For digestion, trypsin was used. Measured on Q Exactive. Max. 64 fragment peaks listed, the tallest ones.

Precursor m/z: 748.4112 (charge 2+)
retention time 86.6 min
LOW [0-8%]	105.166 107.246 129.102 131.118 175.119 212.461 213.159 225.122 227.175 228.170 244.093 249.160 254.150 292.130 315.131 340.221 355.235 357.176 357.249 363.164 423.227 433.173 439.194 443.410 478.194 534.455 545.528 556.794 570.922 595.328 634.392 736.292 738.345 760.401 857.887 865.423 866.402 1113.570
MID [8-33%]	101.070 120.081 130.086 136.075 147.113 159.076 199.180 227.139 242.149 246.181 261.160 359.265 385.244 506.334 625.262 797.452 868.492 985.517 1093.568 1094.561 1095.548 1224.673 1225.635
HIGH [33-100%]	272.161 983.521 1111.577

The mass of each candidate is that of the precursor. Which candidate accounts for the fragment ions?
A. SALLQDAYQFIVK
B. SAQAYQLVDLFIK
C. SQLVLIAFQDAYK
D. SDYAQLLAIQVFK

Candidate A.

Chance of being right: 99%
Assigned peaks:
mz,ion
147.113,y1
246.181,y2
359.265,y3
506.334,y4
634.392,y5
797.452,y6
868.492,y7
983.521,y8
1111.577,y9
1224.673,y10
159.076,b2
272.161,b3
385.244,b4
129.102,y1-H2O
130.086,y1-NH3
228.170,y2-H2O
1093.568,y9-H2O
1094.561,y9-NH3
254.150,b3-H2O
357.249,a4
199.180,int(LL-CO)
213.159,int(IV)
227.175,int(LL)
242.149,int(LQ)
244.093,int(QD)
261.160,int(FI)
292.130,int(YQ)
315.131,int(QDA)
355.235,int(LLQ)
357.176,int(LQD)
363.164,int(AYQ)
439.194,int(YQF)
478.194,int(QDAY)
101.070,Imm-Q
120.081,Imm-F
136.075,Imm-Y